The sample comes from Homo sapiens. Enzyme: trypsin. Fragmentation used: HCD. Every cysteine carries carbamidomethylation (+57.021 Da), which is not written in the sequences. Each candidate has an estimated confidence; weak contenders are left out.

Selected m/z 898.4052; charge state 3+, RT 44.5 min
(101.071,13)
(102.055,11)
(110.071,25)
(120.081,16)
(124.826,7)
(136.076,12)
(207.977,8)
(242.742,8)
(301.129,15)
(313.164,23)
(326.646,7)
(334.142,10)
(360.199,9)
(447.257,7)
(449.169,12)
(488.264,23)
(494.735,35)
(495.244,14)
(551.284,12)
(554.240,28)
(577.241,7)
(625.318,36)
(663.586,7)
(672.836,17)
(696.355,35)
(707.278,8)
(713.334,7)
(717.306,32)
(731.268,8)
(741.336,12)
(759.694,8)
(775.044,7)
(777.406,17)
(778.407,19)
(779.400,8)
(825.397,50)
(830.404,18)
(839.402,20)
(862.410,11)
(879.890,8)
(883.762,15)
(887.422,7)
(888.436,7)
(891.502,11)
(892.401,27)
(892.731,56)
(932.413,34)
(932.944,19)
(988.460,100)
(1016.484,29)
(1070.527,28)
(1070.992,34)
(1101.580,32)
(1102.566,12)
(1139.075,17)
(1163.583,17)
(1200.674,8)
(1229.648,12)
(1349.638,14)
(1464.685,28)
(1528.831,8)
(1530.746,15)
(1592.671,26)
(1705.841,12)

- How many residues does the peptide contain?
  22 amino acid residues.

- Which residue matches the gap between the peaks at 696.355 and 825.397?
  Gap of 129.042 observed, consistent with residue mass 129.043 for glutamate (E).

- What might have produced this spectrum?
  [Acetyl]-TCLHYLGEFGEDQIYEAHQQGR - 99%

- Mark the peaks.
  101.07: Q immonium; 102.06: E immonium; 110.07: H immonium; 120.08: F immonium; 136.08: Y immonium; 301.13: internal HY; 313.16: y5 2+; 334.14: internal GEF; 360.20: y3; 449.17: internal FGED; 488.26: y4; 494.74: y8 2+; 554.24: b4; 625.32: y5; 696.36: y6; 717.31: b5; 825.40: y7; 892.40: precursor-H2O 3+; 892.73: precursor-NH3 3+; 932.41: y16 2+; 988.46: y8; 1592.67: b13

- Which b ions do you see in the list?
  b4, b5 and b13.

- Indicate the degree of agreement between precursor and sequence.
  The m/z calculates to 898.4065, so the error is -1.4 ppm.